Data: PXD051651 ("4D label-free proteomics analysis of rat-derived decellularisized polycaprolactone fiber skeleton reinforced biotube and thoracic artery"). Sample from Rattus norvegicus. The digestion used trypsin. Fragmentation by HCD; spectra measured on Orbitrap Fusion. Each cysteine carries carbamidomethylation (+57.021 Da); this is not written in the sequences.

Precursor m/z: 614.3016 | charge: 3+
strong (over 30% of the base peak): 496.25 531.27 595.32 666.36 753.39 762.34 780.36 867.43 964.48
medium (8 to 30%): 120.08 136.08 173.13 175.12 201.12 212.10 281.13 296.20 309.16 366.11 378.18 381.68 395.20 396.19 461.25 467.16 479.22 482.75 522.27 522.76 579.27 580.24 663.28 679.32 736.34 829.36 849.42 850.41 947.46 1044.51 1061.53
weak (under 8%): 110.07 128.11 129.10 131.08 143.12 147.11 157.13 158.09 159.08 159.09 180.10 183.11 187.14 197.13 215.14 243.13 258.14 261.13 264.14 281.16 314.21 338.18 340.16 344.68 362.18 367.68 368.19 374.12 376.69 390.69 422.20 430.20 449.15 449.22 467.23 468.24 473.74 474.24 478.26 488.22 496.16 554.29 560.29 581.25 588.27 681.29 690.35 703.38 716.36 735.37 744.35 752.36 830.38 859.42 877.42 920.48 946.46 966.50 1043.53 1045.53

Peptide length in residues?
A total of 16 residues.

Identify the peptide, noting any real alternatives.
VTIM[+15.9949]W[+31.9898]TPPNSAVTGYR (90%)

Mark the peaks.
131.08 [internal-SA-CO]; 136.08 [immonium Y]; 158.09 [y1-NH3]; 159.08 [internal-SA]; 159.09 [immonium W]; 173.13 [a2]; 175.12 [y1]; 183.11 [b2-H2O]; 187.14 [internal-TI-CO]; 197.13 [internal-TI-H2O]; 201.12 [b2]; 212.10 [internal-PN]; 215.14 [internal-TI]; 258.14 [internal-SAV]; 261.13 [internal-IM[+15.9949]]; 296.20 [b3-H2O]; 309.16 [internal-PPN]; 314.21 [b3]; 338.18 [y2]; 362.18 [internal-TIM[+15.9949]]; 366.11 [internal-M[+15.9949]W[+31.9898]]; 368.19 [y7-H2O++]; 378.18 [y3-NH3]; 395.20 [y3]; 396.19 [internal-PPNS]; 449.15 [internal-M[+15.9949]W[+31.9898]T-H2O]; 461.25 [b4]; 467.16 [internal-M[+15.9949]W[+31.9898]T]; 473.74 [y9-H2O++]; 474.24 [y9-H2O++ M+1]; 479.22 [y4-NH3]; 482.75 [y9++]; 496.25 [y4]; 522.27 [y10-H2O++]; 522.76 [y10-NH3++]; 531.27 [y10++]; 580.24 [internal-TIM[+15.9949]W[+31.9898]]; 595.32 [y5]; 666.36 [y6]; 679.32 [b5]; 716.36 [b6-CH4SO]; 735.37 [y7-H2O]; 752.36 [a6]; 753.39 [y7]; 762.34 [b6-H2O]; 780.36 [b6]; 849.42 [y8-H2O]; 850.41 [y8-NH3]; 867.43 [y8]; 877.42 [b7]; 947.46 [y9-NH3]; 964.48 [y9]; 1043.53 [y10-H2O]; 1044.51 [y10-NH3]; 1061.53 [y10]